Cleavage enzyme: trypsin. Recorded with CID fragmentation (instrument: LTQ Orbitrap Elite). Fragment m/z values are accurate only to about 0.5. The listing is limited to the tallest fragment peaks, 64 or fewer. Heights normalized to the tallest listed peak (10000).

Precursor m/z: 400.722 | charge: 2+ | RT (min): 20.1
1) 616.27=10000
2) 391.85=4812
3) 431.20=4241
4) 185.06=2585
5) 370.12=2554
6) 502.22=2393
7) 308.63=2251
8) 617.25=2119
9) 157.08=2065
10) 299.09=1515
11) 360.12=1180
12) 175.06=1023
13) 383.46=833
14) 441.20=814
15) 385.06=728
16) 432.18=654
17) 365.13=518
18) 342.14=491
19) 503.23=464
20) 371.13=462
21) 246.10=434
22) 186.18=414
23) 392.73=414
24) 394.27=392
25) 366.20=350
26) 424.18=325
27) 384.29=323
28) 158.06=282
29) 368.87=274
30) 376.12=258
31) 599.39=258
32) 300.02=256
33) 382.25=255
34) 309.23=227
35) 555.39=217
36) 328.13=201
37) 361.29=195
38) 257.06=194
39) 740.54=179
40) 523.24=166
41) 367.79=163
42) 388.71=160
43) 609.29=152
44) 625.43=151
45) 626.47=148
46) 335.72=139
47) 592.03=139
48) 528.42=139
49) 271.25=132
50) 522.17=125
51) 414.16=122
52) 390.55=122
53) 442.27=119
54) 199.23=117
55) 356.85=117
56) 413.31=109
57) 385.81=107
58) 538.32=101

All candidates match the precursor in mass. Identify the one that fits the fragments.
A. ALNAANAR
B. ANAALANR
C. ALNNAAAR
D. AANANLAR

Option A.

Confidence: 99%
What each peak is: {"616.27": "y(6)", "391.85": "precursor-H2O 2+", "431.20": "y(4)", "185.06": "b(2)", "370.12": "b(4)", "502.22": "y(5)", "308.63": "y(6) 2+", "617.25": "y(6) isotope", "157.08": "a(2) or y(1)-H2O", "299.09": "b(3)", "360.12": "y(3)", "175.06": "y(1)", "441.20": "b(5)", "432.18": "y(4) isotope", "365.13": "y(7) 2+", "503.23": "y(5) isotope", "371.13": "b(4) isotope", "246.10": "y(2)", "424.18": "b(5)-NH3", "555.39": "b(6)", "361.29": "y(3) isotope", "442.27": "b(5) isotope"}